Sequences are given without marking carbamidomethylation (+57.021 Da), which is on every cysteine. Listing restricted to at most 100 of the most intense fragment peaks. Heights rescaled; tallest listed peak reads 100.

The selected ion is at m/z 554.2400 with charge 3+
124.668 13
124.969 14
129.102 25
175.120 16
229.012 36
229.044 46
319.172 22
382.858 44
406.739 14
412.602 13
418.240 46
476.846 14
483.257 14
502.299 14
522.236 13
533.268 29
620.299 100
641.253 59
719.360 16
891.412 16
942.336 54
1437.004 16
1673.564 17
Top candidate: HSTEGEEGDVSDVGSR (confidence 0.99)
PTMs: none | Calculated monoisotopic mass: 1659.6972 Da | Mass error: +0.6 ppm | Explained intensity: 52% | Backbone bonds with an ion: 8 of 15 | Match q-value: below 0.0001 | Neutral mass: 1659.698 Da | Stretches of unproven order: H1-E6, G8-D9, G14-S15
Peak labels: 175.12 -> y1; 319.17 -> y3; 418.24 -> y4; 533.27 -> y5; 620.30 -> y6; 641.25 -> b6; 891.41 -> y9; 942.34 -> b9

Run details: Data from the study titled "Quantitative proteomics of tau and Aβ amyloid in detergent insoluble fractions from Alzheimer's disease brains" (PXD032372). Organism(s): Homo sapiens. Recorded for this sample: material: frontal cortex; clinical group: Alzheimer's disease. Digestion: trypsin. Setup: Orbitrap Eclipse, HCD.